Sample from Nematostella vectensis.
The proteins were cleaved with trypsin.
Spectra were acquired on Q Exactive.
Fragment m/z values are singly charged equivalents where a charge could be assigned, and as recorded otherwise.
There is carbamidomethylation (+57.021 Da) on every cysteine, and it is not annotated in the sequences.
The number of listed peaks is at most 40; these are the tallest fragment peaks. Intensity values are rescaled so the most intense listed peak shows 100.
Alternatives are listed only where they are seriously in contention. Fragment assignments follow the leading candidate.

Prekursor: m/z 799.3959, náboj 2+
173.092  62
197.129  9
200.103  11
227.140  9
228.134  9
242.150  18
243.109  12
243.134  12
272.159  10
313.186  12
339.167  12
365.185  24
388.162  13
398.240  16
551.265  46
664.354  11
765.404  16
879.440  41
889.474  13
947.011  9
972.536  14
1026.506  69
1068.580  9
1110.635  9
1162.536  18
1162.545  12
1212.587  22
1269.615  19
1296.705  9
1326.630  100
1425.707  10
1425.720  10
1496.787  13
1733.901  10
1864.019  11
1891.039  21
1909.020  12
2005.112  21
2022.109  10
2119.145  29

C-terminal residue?
Lysine, written K.

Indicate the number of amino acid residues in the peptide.
Length: 14 residues.

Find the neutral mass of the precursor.
1596.777 Da, i.e. (m/z − 1.00728) × 2.

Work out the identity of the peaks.
365.19 -> y3 +SMK, 551.27 -> y4 +W, 664.35 -> y5 +I, 765.40 -> y6 +T, 879.44 -> y7 +N, 1026.51 -> y8 +F, 1212.59 -> y9 +W, 1269.62 -> y10 +G, 1326.63 -> y11 +G, 1425.71 -> y12 +V, 173.09 -> b2 +TA, 272.16 -> b3 +V, 228.13 -> int. AVG

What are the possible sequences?
TAVGGWFNTIWSMK 0.99

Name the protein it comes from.
MAM and LDL-receptor class A domain-containing protein (NEMVEDRAFT_v1g239043, A7RL31), residues 1411 to 1424.

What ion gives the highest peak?
The ion y11 gives the peak at m/z 1326.630; it corresponds to the last 11 residues (GGWFNTIWSMK), charge 1+.

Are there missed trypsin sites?
It has none.

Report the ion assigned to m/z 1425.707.
Peak at m/z 1425.707, assigned y12: the last 12 residues (VGGWFNTIWSMK), charge 1+.